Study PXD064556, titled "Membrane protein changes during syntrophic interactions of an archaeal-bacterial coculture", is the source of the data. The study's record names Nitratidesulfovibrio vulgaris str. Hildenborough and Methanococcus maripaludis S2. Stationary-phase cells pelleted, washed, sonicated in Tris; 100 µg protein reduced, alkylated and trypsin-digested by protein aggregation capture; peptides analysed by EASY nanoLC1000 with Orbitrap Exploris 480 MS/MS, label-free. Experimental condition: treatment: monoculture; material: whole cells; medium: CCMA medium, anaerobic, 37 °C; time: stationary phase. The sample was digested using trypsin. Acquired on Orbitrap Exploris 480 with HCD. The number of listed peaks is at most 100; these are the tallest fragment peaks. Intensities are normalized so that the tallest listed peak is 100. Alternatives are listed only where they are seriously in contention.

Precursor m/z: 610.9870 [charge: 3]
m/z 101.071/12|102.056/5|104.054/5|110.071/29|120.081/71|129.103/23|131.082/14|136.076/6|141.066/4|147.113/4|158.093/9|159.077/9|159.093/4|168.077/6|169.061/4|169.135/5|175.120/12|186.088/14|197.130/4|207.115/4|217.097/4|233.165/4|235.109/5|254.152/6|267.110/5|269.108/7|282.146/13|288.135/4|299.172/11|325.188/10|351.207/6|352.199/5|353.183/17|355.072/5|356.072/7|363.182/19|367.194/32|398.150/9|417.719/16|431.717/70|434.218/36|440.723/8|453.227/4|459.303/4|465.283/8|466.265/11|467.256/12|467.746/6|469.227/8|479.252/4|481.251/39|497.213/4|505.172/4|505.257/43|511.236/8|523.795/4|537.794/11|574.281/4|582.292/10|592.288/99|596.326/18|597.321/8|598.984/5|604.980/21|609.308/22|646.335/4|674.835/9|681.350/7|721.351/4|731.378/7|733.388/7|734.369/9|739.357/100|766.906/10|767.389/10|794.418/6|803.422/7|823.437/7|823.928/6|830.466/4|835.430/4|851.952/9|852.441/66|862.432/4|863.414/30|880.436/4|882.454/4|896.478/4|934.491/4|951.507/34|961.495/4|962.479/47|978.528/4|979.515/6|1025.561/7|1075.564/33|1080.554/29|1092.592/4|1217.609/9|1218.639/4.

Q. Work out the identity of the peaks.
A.
739.36 y(7)
592.29 y(6)
120.08 F immonium
431.72 b(8)-H2O^2+
852.44 y(8)
962.48 b(9)-NH3
505.26 y(5)
481.25 b(9)-H2O^2+
434.22 y(4)
951.51 y(9)
1075.56 b(10)-NH3
367.19 b(7)-H2O^2+
863.41 b(8)-NH3
1080.55 y(10)
110.07 H immonium
609.31 y(11)^2+
604.98 precursor-H2O^3+
363.18 y(3)
596.33 b(6)-H2O
353.18 b(4)-NH3
417.72 y(8)-H2O^2+
131.08 SA-CO internal
186.09 b(2)
282.15 b(3)-NH3
467.26 y(9)-H2O^2+
175.12 y(1)
101.07 a(1)
299.17 b(3)
537.79 b(10)-H2O^2+
466.27 b(5)-NH3
851.95 y(16)^2+
734.37 b(7)-NH3
158.09 a(2)
674.84 y(12)^2+
398.15 MHE internal
1217.61 y(11)
159.08 SA internal
511.24 LMHE internal
465.28 b(5)-H2O
440.72 b(8)^2+
269.11 MH internal
823.44 y(15)^2+
733.39 b(7)-H2O
731.38 y(13)^2+
979.52 b(9)
467.75 y(9)-NH3^2+
168.08 b(2)-H2O
267.11 HE internal
104.05 M immonium
102.06 E immonium
352.20 b(4)-H2O
235.11 FS internal
169.06 b(2)-NH3
721.35 y(7)-H2O
141.07 SA-H2O internal
880.44 b(8)
1092.59 b(10)
207.12 FS-CO internal
934.49 y(9)-NH3
862.43 b(8)-H2O
217.10 FS-H2O internal
574.28 y(6)-H2O
288.14 y(6)-NH3^2+
961.50 b(9)-H2O
453.23 ALMH internal

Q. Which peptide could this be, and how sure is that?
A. QGLALMHEVLFSAAGMR (prob. 0.99)

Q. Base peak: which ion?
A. Ion: y(7). m/z: 739.357. Corresponds to the last 7 residues (FSAAGMR), charge 1+.

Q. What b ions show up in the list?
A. b2, b3, b8, b9 and b10.

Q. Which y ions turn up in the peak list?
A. y1, y3, y4, y5, y6, y7, y8, y9, y10, y11, y12, y13, y15 and y16.